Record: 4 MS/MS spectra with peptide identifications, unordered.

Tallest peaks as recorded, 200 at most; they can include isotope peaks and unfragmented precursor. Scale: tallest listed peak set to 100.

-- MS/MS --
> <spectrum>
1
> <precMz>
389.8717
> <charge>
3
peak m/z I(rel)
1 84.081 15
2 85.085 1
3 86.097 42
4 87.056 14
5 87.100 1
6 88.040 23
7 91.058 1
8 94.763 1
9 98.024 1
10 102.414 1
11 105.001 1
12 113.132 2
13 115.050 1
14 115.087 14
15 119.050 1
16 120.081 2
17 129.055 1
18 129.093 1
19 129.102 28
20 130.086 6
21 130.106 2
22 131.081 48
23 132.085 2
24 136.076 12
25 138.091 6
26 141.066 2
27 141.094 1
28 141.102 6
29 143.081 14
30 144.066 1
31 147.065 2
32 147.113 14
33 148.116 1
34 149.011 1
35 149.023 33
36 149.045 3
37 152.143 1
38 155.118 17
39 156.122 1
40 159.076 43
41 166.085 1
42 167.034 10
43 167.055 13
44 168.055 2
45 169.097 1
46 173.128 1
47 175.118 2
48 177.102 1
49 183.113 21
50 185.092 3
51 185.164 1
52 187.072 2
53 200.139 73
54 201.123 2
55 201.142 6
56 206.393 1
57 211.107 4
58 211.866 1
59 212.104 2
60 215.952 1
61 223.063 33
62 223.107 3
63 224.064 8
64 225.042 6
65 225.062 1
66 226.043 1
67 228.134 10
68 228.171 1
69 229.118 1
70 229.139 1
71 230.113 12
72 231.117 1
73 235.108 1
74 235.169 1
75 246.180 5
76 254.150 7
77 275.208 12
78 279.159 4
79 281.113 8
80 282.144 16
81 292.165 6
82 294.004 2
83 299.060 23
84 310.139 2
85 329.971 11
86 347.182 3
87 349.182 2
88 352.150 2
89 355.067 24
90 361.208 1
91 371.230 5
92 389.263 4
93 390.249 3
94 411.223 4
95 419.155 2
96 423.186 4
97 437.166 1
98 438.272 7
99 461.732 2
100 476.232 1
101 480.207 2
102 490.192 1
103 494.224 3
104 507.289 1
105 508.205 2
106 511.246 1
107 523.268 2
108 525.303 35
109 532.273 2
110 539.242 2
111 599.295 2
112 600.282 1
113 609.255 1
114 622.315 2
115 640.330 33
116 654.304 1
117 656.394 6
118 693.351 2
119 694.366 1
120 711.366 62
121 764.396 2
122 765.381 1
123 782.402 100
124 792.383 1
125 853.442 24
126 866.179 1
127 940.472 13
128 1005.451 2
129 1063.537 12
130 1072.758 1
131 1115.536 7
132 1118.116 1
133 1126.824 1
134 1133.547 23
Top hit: NLSAAADSYKK
Confidence: almost certain
Peak identities:
K-NH3 immonium 84.081
K-NH3 immonium iso1 85.085
L/I immonium 86.097
a1+ 87.056
L/I immonium iso1 87.100
D immonium 88.040
internal AA-CO 115.087
y1-H2O+ 129.102
y1-NH3+ 130.086
y1-H2O+ iso1 130.106
internal SA-CO 131.081
internal SA-CO iso1 132.085
Y immonium 136.076
internal SA-H2O 141.066
internal AA 143.081
y1+ 147.113
y1+ iso1 148.116
internal SA 159.076
internal LS-CO 173.128
internal LS-H2O 183.113
internal AD 187.072
a2+ 200.139
internal LS 201.123
a2+ iso1 201.142
b2-NH3+ 211.107
internal SAA-H2O 212.104
b2+ 228.134
b2+ iso1 229.139
internal SAA 230.113
internal SAA iso1 231.117
y4-H2O++ 254.150
y2+ 275.208
internal YK 292.165
y6-H2O++ 347.182
internal ADSY 437.166
y3+ 438.272
y9-H2O++ 461.732
internal DSYK 494.224
y4-H2O+ 507.289
b10++ 511.246
y4+ 525.303
y5-H2O+ 622.315
y5+ 640.330
y6-H2O+ 693.351
y6+ 711.366
y7-H2O+ 764.396
y7-NH3+ 765.381
y7+ 782.402
y8+ 853.442
y9+ 940.472

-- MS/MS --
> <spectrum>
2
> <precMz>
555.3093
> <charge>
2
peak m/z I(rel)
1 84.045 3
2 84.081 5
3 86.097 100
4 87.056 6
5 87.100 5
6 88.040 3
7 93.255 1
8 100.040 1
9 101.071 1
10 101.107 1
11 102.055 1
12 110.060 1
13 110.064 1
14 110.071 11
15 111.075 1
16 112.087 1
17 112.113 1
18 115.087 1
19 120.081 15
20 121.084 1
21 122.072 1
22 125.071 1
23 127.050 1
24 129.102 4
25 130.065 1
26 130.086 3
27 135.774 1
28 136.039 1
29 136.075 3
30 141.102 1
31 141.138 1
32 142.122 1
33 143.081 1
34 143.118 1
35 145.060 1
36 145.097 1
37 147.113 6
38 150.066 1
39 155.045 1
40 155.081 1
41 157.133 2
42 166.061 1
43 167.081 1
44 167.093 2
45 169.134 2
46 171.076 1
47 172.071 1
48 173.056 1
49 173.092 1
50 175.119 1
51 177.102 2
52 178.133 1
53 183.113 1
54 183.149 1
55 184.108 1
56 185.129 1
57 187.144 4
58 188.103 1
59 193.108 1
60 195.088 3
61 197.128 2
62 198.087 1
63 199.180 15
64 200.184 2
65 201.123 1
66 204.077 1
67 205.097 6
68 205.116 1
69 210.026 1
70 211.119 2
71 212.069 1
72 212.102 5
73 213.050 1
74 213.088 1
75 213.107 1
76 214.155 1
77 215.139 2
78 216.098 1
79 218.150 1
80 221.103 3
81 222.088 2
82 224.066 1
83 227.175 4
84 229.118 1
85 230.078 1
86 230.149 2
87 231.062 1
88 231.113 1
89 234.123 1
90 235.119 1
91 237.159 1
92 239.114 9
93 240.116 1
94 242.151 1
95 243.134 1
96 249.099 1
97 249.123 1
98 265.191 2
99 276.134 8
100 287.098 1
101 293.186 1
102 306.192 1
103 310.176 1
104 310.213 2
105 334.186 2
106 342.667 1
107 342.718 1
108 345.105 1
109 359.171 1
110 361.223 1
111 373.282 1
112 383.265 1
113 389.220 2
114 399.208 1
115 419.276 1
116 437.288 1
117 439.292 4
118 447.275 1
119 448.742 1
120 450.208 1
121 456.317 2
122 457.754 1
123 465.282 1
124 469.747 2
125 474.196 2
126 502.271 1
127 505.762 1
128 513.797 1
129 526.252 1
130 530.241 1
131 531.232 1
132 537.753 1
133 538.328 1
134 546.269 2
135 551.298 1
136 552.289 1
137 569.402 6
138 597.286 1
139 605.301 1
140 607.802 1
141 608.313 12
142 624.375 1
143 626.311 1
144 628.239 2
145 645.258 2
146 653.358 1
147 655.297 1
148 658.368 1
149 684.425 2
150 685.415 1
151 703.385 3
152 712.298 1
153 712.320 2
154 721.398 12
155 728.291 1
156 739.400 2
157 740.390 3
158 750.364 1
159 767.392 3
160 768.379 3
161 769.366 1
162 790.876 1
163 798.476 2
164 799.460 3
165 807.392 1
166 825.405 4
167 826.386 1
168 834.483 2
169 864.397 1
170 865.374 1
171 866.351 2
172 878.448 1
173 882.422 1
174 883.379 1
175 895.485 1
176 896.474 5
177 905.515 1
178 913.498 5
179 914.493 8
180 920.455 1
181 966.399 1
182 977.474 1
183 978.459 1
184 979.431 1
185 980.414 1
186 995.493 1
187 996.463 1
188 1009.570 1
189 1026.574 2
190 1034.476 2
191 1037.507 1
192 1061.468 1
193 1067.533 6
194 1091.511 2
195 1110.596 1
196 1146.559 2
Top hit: GFAIIGVNYR
Confidence: highly likely
Peak identities:
L/I immonium 86.097
N immonium 87.056
L/I immonium iso1 87.100
R-NH3 immonium 112.087
F immonium 120.081
F immonium iso1 121.084
Y immonium 136.075
internal AI-CO 157.133
y1+ 175.119
a2+ 177.102
internal AI 185.129
internal II-CO 199.180
internal II-CO iso1 200.184
b2+ 205.097
internal II 227.175
b3+ 276.134
a4+ 361.223
internal IIGV 383.265
b4+ 389.220
y4+ 551.298
y5+ 608.313
y6+ 721.398
y7+ 834.483
y8+ 905.515

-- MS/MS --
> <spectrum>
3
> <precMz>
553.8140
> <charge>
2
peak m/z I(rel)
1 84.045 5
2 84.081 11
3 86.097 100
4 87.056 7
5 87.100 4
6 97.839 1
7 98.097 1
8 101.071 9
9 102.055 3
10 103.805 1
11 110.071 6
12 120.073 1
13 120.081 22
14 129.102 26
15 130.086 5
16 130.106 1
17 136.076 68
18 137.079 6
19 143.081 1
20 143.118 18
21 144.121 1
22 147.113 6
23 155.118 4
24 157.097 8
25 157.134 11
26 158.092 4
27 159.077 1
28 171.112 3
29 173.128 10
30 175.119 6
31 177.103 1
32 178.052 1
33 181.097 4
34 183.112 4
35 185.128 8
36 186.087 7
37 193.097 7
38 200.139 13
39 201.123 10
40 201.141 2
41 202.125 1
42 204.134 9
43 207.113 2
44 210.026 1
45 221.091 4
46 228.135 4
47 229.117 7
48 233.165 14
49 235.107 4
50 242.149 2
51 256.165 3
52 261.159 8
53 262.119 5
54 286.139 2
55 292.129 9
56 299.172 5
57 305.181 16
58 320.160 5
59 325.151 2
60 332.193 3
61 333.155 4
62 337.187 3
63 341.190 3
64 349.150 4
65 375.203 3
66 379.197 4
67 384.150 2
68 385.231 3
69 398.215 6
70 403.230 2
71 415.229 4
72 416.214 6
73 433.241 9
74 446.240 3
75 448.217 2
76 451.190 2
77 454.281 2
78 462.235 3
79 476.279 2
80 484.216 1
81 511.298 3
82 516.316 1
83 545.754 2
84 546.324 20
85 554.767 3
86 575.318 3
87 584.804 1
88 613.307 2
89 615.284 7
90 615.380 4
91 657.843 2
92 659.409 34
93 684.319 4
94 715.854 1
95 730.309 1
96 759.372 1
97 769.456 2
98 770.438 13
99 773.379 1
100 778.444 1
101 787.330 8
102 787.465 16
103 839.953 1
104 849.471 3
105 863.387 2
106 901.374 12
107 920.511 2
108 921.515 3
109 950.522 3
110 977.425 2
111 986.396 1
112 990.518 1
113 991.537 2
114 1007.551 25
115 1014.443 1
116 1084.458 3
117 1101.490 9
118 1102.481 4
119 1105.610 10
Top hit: VGYQLLQTGK
Confidence: almost certain
Peak identities:
Q-NH3 immonium 84.045
K-NH3 immonium 84.081
L/I immonium 86.097
L/I immonium iso1 87.100
Q immonium 101.071
a2+ 129.102
y1-NH3+ 130.086
a2+ iso1 130.106
Y immonium 136.076
Y immonium iso1 137.079
y1+ 147.113
b2+ 157.097
internal TG 159.077
internal GY-CO 193.097
y2+ 204.134
internal GY 221.091
internal QL 242.149
internal YQ 292.129
y3+ 305.181
b3+ 320.160
internal GYQ 349.150
y7-H2O++ 385.231
y4-H2O+ 415.229
y4-NH3+ 416.214
y4+ 433.241
b4+ 448.217
internal GYQL 462.235
y5+ 546.324
y6+ 659.409
y7-H2O+ 769.456
y7-NH3+ 770.438
y7+ 787.465
y8+ 950.522
y9-NH3+ 990.518
y9+ 1007.551

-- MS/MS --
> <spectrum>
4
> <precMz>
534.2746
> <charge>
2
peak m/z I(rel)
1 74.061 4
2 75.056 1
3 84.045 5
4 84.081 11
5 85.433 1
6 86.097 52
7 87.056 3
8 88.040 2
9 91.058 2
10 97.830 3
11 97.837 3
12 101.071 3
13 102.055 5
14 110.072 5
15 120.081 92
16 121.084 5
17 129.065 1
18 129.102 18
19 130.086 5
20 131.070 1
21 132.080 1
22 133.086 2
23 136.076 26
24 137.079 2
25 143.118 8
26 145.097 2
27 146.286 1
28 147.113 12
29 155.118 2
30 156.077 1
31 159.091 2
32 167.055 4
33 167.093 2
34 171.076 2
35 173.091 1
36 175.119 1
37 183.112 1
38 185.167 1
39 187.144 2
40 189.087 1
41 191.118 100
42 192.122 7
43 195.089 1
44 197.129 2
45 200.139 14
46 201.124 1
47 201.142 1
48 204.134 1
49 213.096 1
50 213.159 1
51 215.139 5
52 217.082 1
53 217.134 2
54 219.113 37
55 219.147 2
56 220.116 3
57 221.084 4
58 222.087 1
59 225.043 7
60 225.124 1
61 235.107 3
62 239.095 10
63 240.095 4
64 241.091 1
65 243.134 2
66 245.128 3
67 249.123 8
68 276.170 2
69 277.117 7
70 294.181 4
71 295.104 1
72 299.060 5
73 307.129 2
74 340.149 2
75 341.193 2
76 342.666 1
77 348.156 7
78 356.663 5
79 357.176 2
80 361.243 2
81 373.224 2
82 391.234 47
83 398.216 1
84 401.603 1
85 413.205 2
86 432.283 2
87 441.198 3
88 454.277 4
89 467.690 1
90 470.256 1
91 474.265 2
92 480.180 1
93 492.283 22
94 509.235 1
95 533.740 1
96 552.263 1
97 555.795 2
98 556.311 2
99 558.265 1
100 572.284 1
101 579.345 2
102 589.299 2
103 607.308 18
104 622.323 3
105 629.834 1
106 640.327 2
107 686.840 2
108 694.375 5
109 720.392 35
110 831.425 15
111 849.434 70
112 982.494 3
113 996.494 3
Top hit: AFELDTPFK
Confidence: almost certain
Peak identities:
T immonium 74.061
E-H2O immonium 84.045
K-NH3 immonium 84.081
L/I immonium 86.097
D immonium 88.040
E immonium 102.055
F immonium 120.081
F immonium iso1 121.084
y1-H2O+ 129.102
y1-NH3+ 130.086
y1+ 147.113
internal DT-CO 189.087
a2+ 191.118
a2+ iso1 192.122
internal EL-CO 215.139
internal DT 217.082
internal PF-CO 217.134
b2+ 219.113
b2+ iso1 220.116
internal EL-H2O 225.124
internal EL 243.134
internal PF 245.128
internal FE-CO 249.123
y2-H2O+ 276.170
internal FE 277.117
y2+ 294.181
b3+ 348.156
y3-H2O+ 373.224
y3+ 391.234
y4+ 492.283
y5-H2O+ 589.299
y5+ 607.308
y6+ 720.392
y7-H2O+ 831.425
y7+ 849.434
y8+ 996.494

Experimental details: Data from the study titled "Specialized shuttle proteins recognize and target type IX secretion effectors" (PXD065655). Sampled organism(s): Flavobacterium johnsoniae. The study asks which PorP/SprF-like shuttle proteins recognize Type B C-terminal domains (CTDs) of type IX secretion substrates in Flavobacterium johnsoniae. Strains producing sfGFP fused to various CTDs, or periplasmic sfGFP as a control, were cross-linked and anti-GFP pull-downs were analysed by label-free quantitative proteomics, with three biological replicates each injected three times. Digested with trypsin. Instrument | Q Exactive Plus. These are deconvoluted peaks, so an ion of higher charge, the precursor included, can appear at its 1+ m/z.